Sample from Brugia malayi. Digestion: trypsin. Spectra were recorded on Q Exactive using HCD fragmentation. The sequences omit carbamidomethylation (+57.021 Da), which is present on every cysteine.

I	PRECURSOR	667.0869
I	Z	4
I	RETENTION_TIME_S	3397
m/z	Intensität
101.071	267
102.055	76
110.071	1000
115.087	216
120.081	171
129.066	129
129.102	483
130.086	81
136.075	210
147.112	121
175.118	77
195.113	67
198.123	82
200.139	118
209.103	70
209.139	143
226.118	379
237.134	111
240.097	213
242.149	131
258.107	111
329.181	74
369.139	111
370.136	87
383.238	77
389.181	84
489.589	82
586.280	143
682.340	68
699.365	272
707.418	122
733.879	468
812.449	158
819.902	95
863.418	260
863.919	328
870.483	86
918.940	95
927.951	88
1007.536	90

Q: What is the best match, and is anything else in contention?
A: AKEQELLQSGDPQYAHYGGPLHVK (0.99)

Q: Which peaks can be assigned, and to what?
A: 110.07 = H immonium; 129.10 = y1-H2O; 733.88 = y13^2; 226.12 = internal-PQ; 863.92 = y16^2+i; 699.37 = b6; 101.07 = Q immonium; 863.42 = y16^2; 240.10 = internal-EQ-H2O; 136.08 = Y immonium; 812.45 = b7; 209.14 = internal-HV-CO; 586.28 = b5; 242.15 = internal-LQ; 707.42 = y7; 147.11 = y1; 200.14 = b2; 258.11 = internal-EQ; 237.13 = internal-HV; 918.94 = y17-NH3^2; 819.90 = y15^2; 1007.54 = y9; 870.48 = y8; 389.18 = internal-PQY; 198.12 = internal-PQ-CO; 489.59 = y13^3; 130.09 = y1-NH3; 383.24 = y3; 102.06 = E immonium; 329.18 = b3; 209.10 = internal-AH; 682.34 = b6-NH3

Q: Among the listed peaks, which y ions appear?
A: y1, y3, y7, y8, y9, y13, y15 and y16.

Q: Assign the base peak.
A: The ion H immonium accounts for m/z 110.071: the immonium ion of histidine.